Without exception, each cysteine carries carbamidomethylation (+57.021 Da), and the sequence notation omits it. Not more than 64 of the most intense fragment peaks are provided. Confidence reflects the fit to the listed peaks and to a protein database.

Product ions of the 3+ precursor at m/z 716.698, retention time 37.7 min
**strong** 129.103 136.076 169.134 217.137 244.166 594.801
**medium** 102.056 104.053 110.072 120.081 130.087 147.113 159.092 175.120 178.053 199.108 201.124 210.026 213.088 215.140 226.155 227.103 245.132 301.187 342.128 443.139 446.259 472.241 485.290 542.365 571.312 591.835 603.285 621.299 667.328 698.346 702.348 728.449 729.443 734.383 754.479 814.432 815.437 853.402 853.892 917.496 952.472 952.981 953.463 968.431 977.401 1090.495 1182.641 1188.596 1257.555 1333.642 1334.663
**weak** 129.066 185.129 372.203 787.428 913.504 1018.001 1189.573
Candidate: LMDDKLVPDDDYWGKIPK
ID confidence: 99%
Molecular formula: C98H150N22O30S
Theoretical neutral mass: 2147.0609 Da
Bonds covered: 9 of 17
Protein match: Supervillin (SVIL, O95425)
Residues: 1568-1585
Taxon: Homo sapiens
Annotation: 104.053 Imm-M, 129.103 y1-H2O, 130.087 y1-NH3, 136.076 Imm-Y, 147.113 y1, 159.092 Imm-W, 213.088 internal-PD, 217.137 a2, 226.155 y2-H2O, 244.166 y2, 245.132 b2, 372.203 internal-WGK, 443.139 internal-PDDD, 446.259 y7(2+), 472.241 internal-DDKL, 485.290 internal-WGKI, 542.365 y5, 603.285 b5, 667.328 y11(2+), 698.346 b6-H2O, 728.449 y6, 815.437 b7, 952.472 y16(2+), 952.981 y16(2+) 13C, 1018.001 y17(2+), 1257.555 b11, 1333.642 y11

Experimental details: The sample originates from Homo sapiens. Sample conditions: strain: HUVEC; material: endothelial cell lysate immunoprecipitate; treatment: VEGF; time: 60 min; method: nanoLC-MS/MS Q Exactive, label-free DDA. Proteolysis was carried out with trypsin. These are HCD spectra.